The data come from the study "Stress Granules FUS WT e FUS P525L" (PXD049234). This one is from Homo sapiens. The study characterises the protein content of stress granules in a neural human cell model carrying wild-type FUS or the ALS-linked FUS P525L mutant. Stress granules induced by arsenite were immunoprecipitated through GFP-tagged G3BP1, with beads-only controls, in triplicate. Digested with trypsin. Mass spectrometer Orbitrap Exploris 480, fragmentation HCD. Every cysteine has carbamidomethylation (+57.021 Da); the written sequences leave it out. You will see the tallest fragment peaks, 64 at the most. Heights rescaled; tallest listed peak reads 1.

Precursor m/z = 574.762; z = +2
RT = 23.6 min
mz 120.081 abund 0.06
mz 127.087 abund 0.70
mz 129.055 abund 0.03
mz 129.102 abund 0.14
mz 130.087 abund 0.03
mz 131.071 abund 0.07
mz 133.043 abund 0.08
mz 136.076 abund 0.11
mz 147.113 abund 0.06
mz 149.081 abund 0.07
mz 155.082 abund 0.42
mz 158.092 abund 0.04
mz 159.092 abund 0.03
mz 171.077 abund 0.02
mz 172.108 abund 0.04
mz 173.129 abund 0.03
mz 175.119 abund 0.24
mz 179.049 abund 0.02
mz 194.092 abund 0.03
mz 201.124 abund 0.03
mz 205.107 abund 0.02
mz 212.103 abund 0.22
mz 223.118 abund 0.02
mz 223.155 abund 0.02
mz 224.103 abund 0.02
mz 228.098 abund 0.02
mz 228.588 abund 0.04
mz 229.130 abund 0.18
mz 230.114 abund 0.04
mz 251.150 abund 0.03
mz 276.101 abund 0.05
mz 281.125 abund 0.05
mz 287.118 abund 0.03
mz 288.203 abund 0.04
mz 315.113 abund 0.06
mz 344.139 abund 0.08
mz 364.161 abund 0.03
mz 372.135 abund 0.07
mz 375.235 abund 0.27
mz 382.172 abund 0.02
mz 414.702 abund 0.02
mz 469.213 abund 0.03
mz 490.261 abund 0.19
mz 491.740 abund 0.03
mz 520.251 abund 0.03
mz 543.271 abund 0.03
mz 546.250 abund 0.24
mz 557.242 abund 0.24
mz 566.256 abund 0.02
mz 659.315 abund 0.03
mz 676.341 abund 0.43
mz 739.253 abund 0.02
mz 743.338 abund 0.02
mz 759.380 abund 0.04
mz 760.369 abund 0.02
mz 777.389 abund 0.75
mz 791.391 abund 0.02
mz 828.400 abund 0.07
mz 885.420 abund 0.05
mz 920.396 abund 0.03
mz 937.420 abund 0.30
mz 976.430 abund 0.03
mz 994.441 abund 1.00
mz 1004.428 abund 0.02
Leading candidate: GPGCTWDSLR
Confidence: confident, 99%
Alternatives: none
Explained intensity: 75%
Bond coverage: 9 of 9
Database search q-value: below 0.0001
Precursor neutral mass: 1147.509 Da
Fragment matches: 175.119 [y(1)] | 288.203 [y(2)] | 375.235 [y(3)] | 490.261 [y(4)] | 676.341 [y(5)] | 777.389 [y(6)] | 937.420 [y(7)] | 469.213 [y(7)(2+)] | 994.441 [y(8)] | 546.250 [y(9)(2+)] | 155.082 [b(2)] | 212.103 [b(3)] | 372.135 [b(4)] | 158.092 [y(1)-NH3] | 659.315 [y(5)-NH3] | 759.380 [y(6)-H2O] | 760.369 [y(6)-NH3] | 920.396 [y(7)-NH3] | 976.430 [y(8)-H2O] | 194.092 [b(3)-H2O] | 127.087 [a(2)] | 344.139 [a(4)] | 173.129 [int(SL-CO)] | 201.124 [int(SL)] | 315.113 [int(PGC)] | 133.043 [imm. C(cam)] | 159.092 [imm. W]